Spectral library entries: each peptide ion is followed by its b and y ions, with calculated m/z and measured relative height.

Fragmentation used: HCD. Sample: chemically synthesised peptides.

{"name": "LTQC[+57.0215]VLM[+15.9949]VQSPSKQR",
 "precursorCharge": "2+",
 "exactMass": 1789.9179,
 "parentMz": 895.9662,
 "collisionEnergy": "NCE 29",
 "mz": [175.1190, 215.1390, 303.1775, 343.1976, 431.2725, 503.2282, 602.2966, 615.3573, 702.3893, 715.3807, 724.8710, 788.9003, 830.4479, 839.4242, 862.4161, 929.5163, 961.4846, 1076.5518, 1189.6357, 1288.7042, 1448.7349],
 "intensity": [0.26, 0.11, 0.27, 0.14, 0.14, 0.25, 0.33, 0.75, 0.87, 0.19, 0.22, 0.50, 1.00, 0.31, 0.12, 0.62, 0.10, 0.68, 0.73, 0.21, 0.29],
 "annotation": ["y1", "b2", "y2", "b3", "y3", "b4", "b5", "y5", "y6", "b6", "y12++", "y13++", "y7", "y14++", "b7", "y8", "b8", "y9", "y10", "y11", "y12"]}

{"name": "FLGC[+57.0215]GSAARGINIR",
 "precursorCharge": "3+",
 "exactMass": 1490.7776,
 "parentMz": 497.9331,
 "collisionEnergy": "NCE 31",
 "mz": [175.1190, 261.1598, 288.2030, 318.1812, 435.7670, 479.2831, 507.7938, 515.3300, 572.3515, 587.8091, 616.3198, 672.8619],
 "intensity": [0.04, 0.05, 0.01, 0.01, 0.01, 0.01, 0.08, 0.01, 0.01, 0.07, 1.00, 0.17],
 "annotation": ["y1", "b2", "y2", "b3", "y8++", "y9++", "y10++", "y4", "y5", "y11++", "y12++", "y13++"]}

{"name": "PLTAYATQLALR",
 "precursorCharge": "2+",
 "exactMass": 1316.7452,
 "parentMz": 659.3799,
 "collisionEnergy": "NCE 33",
 "mz": [175.1190, 211.1441, 288.2030, 312.1918, 359.2401, 383.2289, 468.2691, 472.3242, 546.2922, 600.3828, 617.3293, 701.4304, 718.3770, 772.4676, 846.4356, 935.5309, 1006.5680, 1107.6157, 1220.6997],
 "intensity": [0.23, 0.97, 0.08, 0.55, 0.10, 0.28, 0.03, 0.09, 0.08, 0.11, 0.05, 0.39, 0.03, 0.66, 0.01, 0.61, 0.43, 1.00, 0.16],
 "annotation": ["y1", "b2", "y2", "b3", "y3", "b4", "y8++", "y4", "b5", "y5", "b6", "y6", "b7", "y7", "b8", "y8", "y9", "y10", "y11"]}

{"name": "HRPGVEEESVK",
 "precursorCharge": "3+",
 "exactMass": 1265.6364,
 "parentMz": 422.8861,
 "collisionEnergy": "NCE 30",
 "mz": [147.1128, 274.1586, 294.1673, 338.6799, 403.2012, 467.7225, 511.2385, 547.3099, 565.2960, 591.2985, 1021.4697],
 "intensity": [1.00, 0.15, 0.38, 0.21, 0.44, 0.49, 0.76, 0.17, 0.25, 0.17, 0.14],
 "annotation": ["y1", "b5++", "b2", "b6++", "b7++", "b8++", "b9++", "b5", "y10++", "y5", "b9"]}

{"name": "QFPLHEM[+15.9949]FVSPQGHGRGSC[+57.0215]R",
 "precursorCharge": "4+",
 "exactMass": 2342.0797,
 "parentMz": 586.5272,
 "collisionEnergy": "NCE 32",
 "mz": [175.1190, 276.1343, 371.1773, 400.1880, 443.7067, 507.7360, 556.2623, 570.2682, 599.7783, 619.9459, 641.3091, 649.3126, 657.6406, 689.9915, 722.8467, 739.0143, 796.3644, 829.3846, 860.8857, 929.4152],
 "intensity": [0.11, 0.03, 0.20, 0.06, 0.09, 0.10, 0.66, 0.02, 1.00, 0.20, 0.02, 0.24, 0.04, 0.44, 0.18, 0.04, 0.13, 0.10, 0.06, 0.03],
 "annotation": ["y1", "b2", "y10+++", "y11+++", "y8++", "y9++", "y10++", "b15+++", "y11++", "y16+++", "b17+++", "y12++", "y17+++", "y18+++", "y13++", "y19+++", "y14++", "y7", "y15++", "y16++"]}

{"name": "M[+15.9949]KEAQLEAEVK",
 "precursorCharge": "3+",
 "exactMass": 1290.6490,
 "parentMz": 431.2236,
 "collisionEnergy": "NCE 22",
 "mz": [147.1128, 223.6341, 238.6123, 246.1812, 276.1376, 288.1554, 302.6416, 344.6974, 359.1836, 375.2238, 405.1802, 408.7267, 423.7049, 444.2453, 446.2609, 459.2235, 476.2173, 508.7666, 523.7448, 572.8140, 575.3035, 604.2759, 688.3876, 717.3600, 816.4462, 846.4026, 917.4397, 1046.4823],
 "intensity": [0.11, 0.03, 0.02, 0.25, 0.03, 0.04, 0.35, 0.20, 0.17, 0.07, 0.05, 0.01, 0.12, 0.01, 0.77, 0.03, 0.10, 0.01, 0.02, 0.05, 1.00, 0.52, 0.60, 0.10, 0.01, 0.01, 0.01, 0.01],
 "annotation": ["y1", "y4++", "b4++", "y2", "b2", "y5++", "b5++", "y6++", "b6++", "y3", "b3", "y7++", "b7++", "y8++", "y4", "b8++", "b4", "y9++", "b9++", "y10++", "y5", "b5", "y6", "b6", "y7", "b7", "b8", "b9"]}

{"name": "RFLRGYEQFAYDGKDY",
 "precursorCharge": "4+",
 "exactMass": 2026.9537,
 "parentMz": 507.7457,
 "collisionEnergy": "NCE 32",
 "mz": [182.0812, 287.1846, 297.1081, 299.1294, 315.6954, 350.8542, 380.6610, 397.2270, 416.1796, 425.2031, 461.7483, 482.2245, 525.7776, 597.2515, 599.3118, 616.3005, 634.8304, 716.3621, 760.3148, 773.8755, 831.3519],
 "intensity": [0.05, 0.01, 0.01, 0.01, 0.01, 0.01, 0.03, 0.04, 0.08, 0.03, 0.26, 0.14, 1.00, 0.19, 0.50, 0.01, 0.30, 0.01, 0.16, 0.01, 0.03],
 "annotation": ["y1", "b4++", "y2", "y5++", "b5++", "b8+++", "y6++", "b6++", "y7++", "y3", "b7++", "y4", "b8++", "y5", "b9++", "b15+++", "b10++", "b11++", "y6", "b12++", "y7"]}